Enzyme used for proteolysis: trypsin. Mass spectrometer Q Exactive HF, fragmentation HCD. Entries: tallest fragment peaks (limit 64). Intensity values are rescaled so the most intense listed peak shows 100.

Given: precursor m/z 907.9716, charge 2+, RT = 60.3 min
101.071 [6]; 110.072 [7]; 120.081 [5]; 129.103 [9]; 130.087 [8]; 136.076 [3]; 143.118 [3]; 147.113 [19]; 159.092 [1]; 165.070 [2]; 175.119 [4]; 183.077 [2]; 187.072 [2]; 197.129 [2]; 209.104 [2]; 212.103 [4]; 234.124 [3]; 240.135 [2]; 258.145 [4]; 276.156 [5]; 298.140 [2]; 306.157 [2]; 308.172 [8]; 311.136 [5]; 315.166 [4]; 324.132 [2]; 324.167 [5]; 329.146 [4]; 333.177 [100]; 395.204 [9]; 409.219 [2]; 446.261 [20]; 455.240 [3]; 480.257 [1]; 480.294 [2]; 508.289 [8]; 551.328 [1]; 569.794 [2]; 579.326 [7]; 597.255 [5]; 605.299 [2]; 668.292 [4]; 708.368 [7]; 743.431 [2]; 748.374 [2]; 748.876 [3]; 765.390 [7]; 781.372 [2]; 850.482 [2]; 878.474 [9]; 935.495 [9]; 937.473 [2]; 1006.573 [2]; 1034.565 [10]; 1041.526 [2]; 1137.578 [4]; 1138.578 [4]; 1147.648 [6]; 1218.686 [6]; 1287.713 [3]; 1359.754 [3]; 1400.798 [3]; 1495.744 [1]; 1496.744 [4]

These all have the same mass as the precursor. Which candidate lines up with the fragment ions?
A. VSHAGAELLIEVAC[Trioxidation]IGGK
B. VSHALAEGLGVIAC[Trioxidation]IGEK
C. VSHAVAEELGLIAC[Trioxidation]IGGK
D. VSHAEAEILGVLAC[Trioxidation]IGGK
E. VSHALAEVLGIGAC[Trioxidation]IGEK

Candidate B. b and y ion matches: 6 for A, 19 for B, 3 for C, 3 for D and 13 for E.

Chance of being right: 90%
Peak annotations: 110.072 (imm. H); 129.103 (y1-H2O+); 130.087 (y1-NH3+); 147.113 (y1+); 187.072 (int(EG)); 209.104 (int(HA)); 258.145 (y2-H2O+); 276.156 (y2+); 306.157 (b3-H2O+); 315.166 (y3-H2O+); 324.167 (b3+); 333.177 (y3+); 395.204 (b4+); 409.219 (int(SHAL)); 446.261 (y4+); 480.294 (a5+); 508.289 (b5+); 551.328 (a6+); 579.326 (b6+); 597.255 (y5+); 668.292 (y6+); 708.368 (b7+); 765.390 (b8+); 781.372 (y7+); 850.482 (a9+); 878.474 (b9+); 935.495 (b10+); 937.473 (y9+); 1006.573 (a11+); 1034.565 (b11+); 1147.648 (b12+); 1218.686 (b13+)